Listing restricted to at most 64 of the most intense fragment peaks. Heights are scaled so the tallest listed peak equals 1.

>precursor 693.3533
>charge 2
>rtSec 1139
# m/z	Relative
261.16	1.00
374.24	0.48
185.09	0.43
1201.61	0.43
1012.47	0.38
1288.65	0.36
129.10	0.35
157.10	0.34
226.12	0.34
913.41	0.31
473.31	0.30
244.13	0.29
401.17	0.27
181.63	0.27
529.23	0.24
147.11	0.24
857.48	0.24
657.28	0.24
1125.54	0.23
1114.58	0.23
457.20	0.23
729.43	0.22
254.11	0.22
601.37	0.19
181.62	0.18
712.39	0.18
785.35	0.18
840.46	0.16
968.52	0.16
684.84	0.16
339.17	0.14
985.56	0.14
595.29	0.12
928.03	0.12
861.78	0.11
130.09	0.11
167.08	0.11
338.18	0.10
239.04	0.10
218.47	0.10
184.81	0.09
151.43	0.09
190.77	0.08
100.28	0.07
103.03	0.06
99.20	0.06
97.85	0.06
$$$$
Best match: PSSEQQQQVINK
Est. probability: 0.99
Next best: n/a
Modified residues: none; Formula: C57H96N18O22; Theoretical neutral mass: 1384.6947 Da; Precursor mass error: -1.9 ppm; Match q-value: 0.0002; Neutral mass: 1384.692 Da; Residues whose order the peaks leave open: none
Labelled peaks: 129.10 (y1-H2O) | 130.09 (y1-NH3) | 147.11 (y1) | 157.10 (a2) | 167.08 (b2-H2O) | 185.09 (b2) | 244.13 (a3) | 254.11 (b3-H2O) | 261.16 (y2) | 374.24 (y3) | 401.17 (b4) | 473.31 (y4) | 529.23 (b5) | 601.37 (y5) | 657.28 (b6) | 684.84 (precursor-NH3++) | 712.39 (y6-NH3) | 729.43 (y6) | 785.35 (b7) | 840.46 (y7-NH3) | 857.48 (y7) | 913.41 (b8) | 968.52 (y8-NH3) | 985.56 (y8) | 1012.47 (b9) | 1114.58 (y9) | 1125.54 (b10) | 1201.61 (y10) | 1288.65 (y11)

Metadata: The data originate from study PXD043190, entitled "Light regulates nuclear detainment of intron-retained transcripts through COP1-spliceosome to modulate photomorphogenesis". The sample is from Arabidopsis thaliana. Sample conditions: genotype: DCS2 overexpression (YFP tag); treatment: immunoprecipitation bait DCS2 (YFP tag). Enzyme: trypsin. The mass spectrometer used was Orbitrap Fusion, with HCD as the fragmentation method.